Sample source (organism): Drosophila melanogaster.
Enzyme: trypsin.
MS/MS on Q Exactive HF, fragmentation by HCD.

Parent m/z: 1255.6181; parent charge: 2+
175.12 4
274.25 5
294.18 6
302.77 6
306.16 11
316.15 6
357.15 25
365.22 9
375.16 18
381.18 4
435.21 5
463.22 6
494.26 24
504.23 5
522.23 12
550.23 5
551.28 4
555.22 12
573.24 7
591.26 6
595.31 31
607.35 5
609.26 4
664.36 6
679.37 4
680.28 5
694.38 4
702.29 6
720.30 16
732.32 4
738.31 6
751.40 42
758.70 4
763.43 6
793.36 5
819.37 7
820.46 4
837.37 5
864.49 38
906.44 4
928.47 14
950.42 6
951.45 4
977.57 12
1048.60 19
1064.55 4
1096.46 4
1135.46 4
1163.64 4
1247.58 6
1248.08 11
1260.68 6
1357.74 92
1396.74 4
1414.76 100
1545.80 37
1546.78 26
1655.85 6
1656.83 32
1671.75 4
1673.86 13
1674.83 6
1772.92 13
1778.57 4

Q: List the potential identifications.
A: STWFSEVQMGPPDAILGVTEAFK
Assignment confidence: 99%

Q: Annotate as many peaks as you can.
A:
ion	m/z
y2+ +FK	294.18
y3+ +A	365.22
y4+ +E	494.26
y5+ +T	595.31
y6+ +V	694.38
y7+ +G	751.40
y8+ +L	864.49
y9+ +I	977.57
y10+ +A	1048.60
y11+ +D	1163.64
y12+ +P	1260.68
y13+ +P	1357.74
y13++	679.37
y14+ +G	1414.76
y15+ +M	1545.80
y16+ +Q	1673.86
y17+ +V	1772.92
b3+ +STW	375.16
b4+ +F	522.23
b5+ +S	609.26
b6+ +E	738.31
b7+ +V	837.37
b9+ +QM	1096.46
y14-H2O+	1396.74
y16-H2O+	1655.85
y16-NH3+	1656.83
b3-H2O+	357.15
b4-H2O+	504.23
b5-H2O+	591.26
b6-H2O+	720.30
b7-H2O+	819.37
internal SEV	316.15
internal PPDA	381.18
internal FSEV	463.22
internal WFSE	550.23
internal PPDAIL	607.35

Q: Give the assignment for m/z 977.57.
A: m/z 977.57 is y9+: the last 9 residues (ILGVTEAFK), charge 1+.

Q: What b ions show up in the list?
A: b3, b4, b5, b6, b7 and b9.